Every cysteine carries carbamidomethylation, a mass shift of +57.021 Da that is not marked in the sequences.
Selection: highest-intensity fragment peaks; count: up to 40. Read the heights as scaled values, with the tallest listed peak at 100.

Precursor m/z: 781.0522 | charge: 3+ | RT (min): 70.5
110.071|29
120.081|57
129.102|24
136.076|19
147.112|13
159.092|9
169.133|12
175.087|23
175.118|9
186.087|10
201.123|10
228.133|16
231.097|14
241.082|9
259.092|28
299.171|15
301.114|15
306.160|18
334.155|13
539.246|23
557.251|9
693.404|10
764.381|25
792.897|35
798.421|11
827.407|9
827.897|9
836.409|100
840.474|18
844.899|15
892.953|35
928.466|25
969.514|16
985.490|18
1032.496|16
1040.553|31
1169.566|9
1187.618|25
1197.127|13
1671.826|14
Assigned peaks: 120.081 imm. F; 129.102 y1-H2O; 136.076 imm. Y; 147.112 y1; 186.087 internal NA; 201.123 internal IS; 228.133 internal LN; 231.097 a2; 241.082 b2-H2O; 259.092 b2; 299.171 internal LNA; 539.246 b5-H2O; 557.251 b5; 693.404 y5; 764.381 y12^2; 792.897 y13^2; 827.407 y14-H2O^2; 827.897 y14-NH3^2; 836.409 y14^2; 840.474 y6; 892.953 y15^2; 928.466 y16^2; 969.514 y7; 985.490 y17^2; 1040.553 y8; 1187.618 y9; 1671.826 y14
Likeliest peptide: EELNAISGPNEFAEFYNRLK
Confidence in the match: very high, 99%
Lower-ranked matches: n/a
Mods: none | Intensity explained: 76% | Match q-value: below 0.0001 | Measured neutral mass: 2340.135 Da | Order not fixed by the main ion series: P9-E11, Y16-L19

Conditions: The study covers Homo sapiens and Mus musculus. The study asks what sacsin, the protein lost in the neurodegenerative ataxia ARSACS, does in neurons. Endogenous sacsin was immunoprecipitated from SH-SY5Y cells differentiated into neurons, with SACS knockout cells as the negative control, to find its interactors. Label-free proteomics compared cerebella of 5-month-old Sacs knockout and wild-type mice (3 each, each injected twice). Experimental condition: strain: C57BL/6; material: cerebellum; genotype: Sacs knockout; extract: whole tissue lysate (8 M urea); method: Orbitrap Exploris 480. Proteolysis: trypsin. The data were collected using HCD fragmentation.